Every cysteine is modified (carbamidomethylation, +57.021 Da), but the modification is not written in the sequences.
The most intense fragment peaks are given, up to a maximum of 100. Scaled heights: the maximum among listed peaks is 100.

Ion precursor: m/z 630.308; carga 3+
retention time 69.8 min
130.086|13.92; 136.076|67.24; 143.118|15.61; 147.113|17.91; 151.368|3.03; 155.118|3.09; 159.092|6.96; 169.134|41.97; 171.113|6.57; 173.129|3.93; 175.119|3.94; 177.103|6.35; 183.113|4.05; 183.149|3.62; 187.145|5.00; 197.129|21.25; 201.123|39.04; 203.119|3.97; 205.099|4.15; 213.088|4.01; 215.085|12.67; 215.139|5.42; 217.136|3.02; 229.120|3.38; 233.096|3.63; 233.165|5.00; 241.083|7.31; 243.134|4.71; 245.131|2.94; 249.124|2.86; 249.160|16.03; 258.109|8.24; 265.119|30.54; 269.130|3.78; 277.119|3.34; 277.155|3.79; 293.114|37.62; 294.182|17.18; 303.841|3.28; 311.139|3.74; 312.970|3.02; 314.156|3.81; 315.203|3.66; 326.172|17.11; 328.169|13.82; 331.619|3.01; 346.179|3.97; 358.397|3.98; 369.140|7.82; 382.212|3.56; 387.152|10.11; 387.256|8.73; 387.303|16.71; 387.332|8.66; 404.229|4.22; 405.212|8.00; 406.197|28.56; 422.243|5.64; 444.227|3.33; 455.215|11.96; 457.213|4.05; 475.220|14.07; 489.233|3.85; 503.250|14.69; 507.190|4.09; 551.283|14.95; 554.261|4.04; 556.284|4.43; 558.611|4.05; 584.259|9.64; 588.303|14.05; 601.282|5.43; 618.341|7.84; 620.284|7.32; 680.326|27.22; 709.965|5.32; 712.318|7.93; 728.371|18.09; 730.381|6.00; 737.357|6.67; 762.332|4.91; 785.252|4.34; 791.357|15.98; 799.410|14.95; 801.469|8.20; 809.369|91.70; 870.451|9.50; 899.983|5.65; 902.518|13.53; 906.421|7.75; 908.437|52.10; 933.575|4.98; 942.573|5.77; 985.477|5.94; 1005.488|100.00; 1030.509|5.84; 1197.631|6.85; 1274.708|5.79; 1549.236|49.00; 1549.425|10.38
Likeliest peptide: YELMTVFPVEEEQFK
Probability: 99%
PTMs: none
Intensity explained: 66%
Backbone bonds with an ion: 11 of 14
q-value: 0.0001
Precursor neutral mass: 1887.902 Da
Annotation: 130.086 (y1-NH3+) | 136.076 (imm. Y) | 147.113 (y1+) | 169.134 (internal-PV-CO) | 173.129 (internal-TV-CO) | 183.113 (internal-TV-H2O) | 197.129 (internal-PV) | 201.123 (internal-TV) | 205.099 (internal-MT-CO) | 215.085 (internal-MT-H2O) | 215.139 (internal-EL-CO) | 217.136 (internal-LM-CO) | 229.120 (internal-VE) | 233.096 (internal-MT) | 243.134 (internal-EL) | 245.131 (internal-LM) | 258.109 (internal-EQ) | 265.119 (a2+) | 277.155 (y2-NH3+) | 293.114 (b2+) | 294.182 (y2+) | 326.172 (internal-PVE) | 328.169 (internal-LMT-H2O) | 346.179 (internal-LMT) | 369.140 (internal-EEQ-H2O) | 387.152 (internal-EEQ) | 404.229 (y3-H2O+) | 405.212 (y3-NH3+) | 406.197 (b3+) | 422.243 (y3+) | 455.215 (internal-PVEE) | 475.220 (internal-ELMT) | 503.250 (y8++) | 551.283 (y4+) | 584.259 (internal-PVEEE) | 680.326 (y5+) | 712.318 (internal-PVEEEQ) | 737.357 (b6+) | 791.357 (y6-H2O+) | 809.369 (y6+) | 908.437 (y7+) | 1005.488 (y8+)

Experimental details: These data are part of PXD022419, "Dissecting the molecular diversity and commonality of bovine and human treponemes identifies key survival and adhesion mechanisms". The sample: organism: Treponema phagedenis; material: cell pellet. The proteins underwent trypsin digestion. For these measurements the instrument was Q Exactive.